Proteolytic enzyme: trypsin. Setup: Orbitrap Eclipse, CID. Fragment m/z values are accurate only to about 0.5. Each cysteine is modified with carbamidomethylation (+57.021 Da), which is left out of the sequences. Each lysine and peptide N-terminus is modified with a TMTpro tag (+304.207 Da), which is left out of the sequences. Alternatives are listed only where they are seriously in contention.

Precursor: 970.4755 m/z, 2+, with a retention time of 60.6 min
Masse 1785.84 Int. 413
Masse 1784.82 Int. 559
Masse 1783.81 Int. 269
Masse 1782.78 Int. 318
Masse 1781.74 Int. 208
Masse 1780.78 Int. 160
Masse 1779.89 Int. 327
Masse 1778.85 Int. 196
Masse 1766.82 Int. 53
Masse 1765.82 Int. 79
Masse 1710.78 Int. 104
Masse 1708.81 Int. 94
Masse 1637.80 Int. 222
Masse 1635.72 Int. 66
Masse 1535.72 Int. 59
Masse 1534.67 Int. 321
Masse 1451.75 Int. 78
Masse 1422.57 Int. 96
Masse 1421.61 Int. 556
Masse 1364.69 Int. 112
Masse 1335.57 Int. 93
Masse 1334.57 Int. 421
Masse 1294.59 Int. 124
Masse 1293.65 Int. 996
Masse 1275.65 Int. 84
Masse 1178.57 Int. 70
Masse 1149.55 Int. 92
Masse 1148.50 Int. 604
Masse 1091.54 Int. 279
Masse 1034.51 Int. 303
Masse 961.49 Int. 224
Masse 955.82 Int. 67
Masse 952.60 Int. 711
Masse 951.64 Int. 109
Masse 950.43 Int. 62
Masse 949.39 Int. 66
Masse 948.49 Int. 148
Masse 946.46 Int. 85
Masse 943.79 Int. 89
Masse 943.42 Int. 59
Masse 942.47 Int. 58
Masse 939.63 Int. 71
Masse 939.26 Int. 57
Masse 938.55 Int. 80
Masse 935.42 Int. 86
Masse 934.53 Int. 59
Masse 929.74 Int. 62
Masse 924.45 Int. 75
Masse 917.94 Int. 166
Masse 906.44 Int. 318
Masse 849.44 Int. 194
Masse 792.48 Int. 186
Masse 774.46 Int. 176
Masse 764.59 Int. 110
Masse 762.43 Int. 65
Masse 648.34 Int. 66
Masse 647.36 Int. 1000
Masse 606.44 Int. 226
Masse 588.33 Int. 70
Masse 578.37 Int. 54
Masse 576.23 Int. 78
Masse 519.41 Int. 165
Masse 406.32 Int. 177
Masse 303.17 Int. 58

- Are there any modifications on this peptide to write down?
  Negative.

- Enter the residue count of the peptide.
  18 residues long.

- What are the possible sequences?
  1. TLSWGGGAGSDASGEAGR, 0.99

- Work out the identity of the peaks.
  303.17 (y3), 576.23 (y6), 647.36 (y7), 762.43 (y8), 906.44 (y10), 1034.51 (y12), 1148.50 (y14), 1334.57 (y15), 1421.61 (y16), 1534.67 (y17), 406.32 (b1), 519.41 (b2), 606.44 (b3), 792.48 (b4), 1178.57 (b10), 1293.65 (b11), 1364.69 (b12), 1451.75 (b13), 1637.80 (b15), 1708.81 (b16), 1765.82 (b17), 588.33 (b3-H2O), 774.46 (b4-H2O), 1275.65 (b11-H2O), 578.37 (a3), 764.59 (a4), 935.42 (a7), 849.44 (y9 or b5), 1091.54 (y13 or b9), 961.49 (prec-H2O^2), 648.34 (y7+i), 1149.55 (y14+i), 1294.59 (b11+i), 1335.57 (y15+i), 1422.57 (y16+i), 1535.72 (y17+i), 1766.82 (b17+i)